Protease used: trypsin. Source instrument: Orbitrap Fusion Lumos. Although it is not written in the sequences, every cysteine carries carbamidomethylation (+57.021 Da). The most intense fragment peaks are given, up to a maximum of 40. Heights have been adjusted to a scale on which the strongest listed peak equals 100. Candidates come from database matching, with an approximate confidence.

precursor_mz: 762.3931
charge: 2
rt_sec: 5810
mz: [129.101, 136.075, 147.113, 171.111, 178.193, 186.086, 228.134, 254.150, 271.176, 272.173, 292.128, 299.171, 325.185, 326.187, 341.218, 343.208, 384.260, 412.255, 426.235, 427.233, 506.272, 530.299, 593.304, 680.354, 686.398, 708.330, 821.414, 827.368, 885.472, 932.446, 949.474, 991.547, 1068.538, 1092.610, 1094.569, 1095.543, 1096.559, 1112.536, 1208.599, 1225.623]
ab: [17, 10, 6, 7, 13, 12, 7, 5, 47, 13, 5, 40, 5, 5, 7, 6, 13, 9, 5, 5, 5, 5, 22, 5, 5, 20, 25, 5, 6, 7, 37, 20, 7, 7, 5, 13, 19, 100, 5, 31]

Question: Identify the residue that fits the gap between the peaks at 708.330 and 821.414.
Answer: Spacing 113.084 -> leucine or isoleucine (L/I), residue mass 113.084.

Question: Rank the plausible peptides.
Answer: AGGLIYQLDSYAPR, probability 0.99

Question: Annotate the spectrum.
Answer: 272.17 = y2; 343.21 = y3; 506.27 = y4; 593.30 = y5; 708.33 = y6; 821.41 = y7; 949.47 = y8; 1112.54 = y9; 1225.62 = y10; 186.09 = b3; 299.17 = b4; 412.26 = b5; 932.45 = y8-NH3; 1208.60 = y10-NH3; 271.18 = a4; 384.26 = a5; 171.11 = int GL; 228.13 = int GGL; 292.13 = int YQ; 341.22 = int GGLI; 136.08 = immonium Y

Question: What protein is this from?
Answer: Trafficking protein particle complex subunit 4 (TRAPPC4, Q9Y296), residues 12 to 25.